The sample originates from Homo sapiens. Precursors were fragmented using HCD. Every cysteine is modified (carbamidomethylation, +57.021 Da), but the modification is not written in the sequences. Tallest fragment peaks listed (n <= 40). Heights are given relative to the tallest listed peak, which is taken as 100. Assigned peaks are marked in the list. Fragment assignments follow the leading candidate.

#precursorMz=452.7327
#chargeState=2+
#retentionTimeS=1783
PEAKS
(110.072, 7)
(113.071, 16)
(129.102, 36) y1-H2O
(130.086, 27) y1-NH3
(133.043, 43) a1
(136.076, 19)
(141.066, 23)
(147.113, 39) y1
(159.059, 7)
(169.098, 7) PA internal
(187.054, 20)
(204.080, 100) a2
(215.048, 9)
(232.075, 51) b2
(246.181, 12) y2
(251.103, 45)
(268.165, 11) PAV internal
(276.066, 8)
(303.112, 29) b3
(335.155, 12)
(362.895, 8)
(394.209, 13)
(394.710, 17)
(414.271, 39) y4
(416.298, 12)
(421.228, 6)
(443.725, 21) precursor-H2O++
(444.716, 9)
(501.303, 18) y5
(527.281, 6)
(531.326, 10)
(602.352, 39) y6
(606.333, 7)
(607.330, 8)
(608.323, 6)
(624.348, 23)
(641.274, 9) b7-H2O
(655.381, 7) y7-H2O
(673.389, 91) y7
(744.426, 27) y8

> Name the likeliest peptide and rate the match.
CAATSPAVK
Confidence in the match: 99%

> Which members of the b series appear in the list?
b2 and b3.